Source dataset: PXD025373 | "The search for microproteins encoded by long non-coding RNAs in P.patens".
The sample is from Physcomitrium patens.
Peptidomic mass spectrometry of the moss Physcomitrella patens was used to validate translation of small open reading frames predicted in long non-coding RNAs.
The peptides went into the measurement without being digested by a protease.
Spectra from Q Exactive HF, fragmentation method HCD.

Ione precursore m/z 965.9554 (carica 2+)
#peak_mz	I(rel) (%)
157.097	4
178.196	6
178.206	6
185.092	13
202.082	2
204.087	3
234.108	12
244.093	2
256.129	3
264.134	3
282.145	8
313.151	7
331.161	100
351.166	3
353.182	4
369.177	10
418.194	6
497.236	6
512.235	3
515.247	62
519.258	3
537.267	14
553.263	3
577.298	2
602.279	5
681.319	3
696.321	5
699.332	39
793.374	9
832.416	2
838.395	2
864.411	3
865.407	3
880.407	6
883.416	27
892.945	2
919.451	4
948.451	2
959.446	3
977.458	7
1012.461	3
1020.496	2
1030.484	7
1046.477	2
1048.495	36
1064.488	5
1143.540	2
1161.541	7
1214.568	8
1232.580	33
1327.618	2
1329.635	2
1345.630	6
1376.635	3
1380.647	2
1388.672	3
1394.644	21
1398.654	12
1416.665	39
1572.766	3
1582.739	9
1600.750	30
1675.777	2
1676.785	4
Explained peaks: a2 157.097; b2 185.092; y2 234.108; b3 256.129; internal PPS-H2O 264.134; internal PPS 282.145; y3-H2O 313.151; y3 331.161; b4 353.182; internal PSPS 369.177; y4 418.194; y5-H2O 497.236; internal PPTSE 512.235; y5 515.247; b6-H2O 519.258; b6 537.267; internal PSPSPS 553.263; internal PPSPPT 577.298; y6 602.279; y7-H2O 681.319; y7 699.332; b9 832.416; y9-H2O 865.407; y9 883.416; b10 919.451; y10 1012.461; a11 1020.496; b11-H2O 1030.484; b11 1048.495; b13-H2O 1214.568; b13 1232.580; b14 1329.635; y14-H2O 1376.635; a15 1388.672; y14 1394.644; b15-H2O 1398.654; b15 1416.665; b17-H2O 1582.739; b17 1600.750; y17 1675.777; y17 isotope 1676.785
Suggested sequence: SPAPPSPPTSEPSPSPSPSQ
Assignment confidence: 0.99
Calculated monoisotopic mass: 1929.8956 Da
Protein: Uncharacterized protein (LOC112278943, A0A2K1L338)
Protein positions: 78-97
Protein's organism: Physcomitrium patens
Observed mass: 1929.896 Da
Order not shown by the fragments: S1-P2, P5-S6, P7-T9, P12-S13, S19-Q20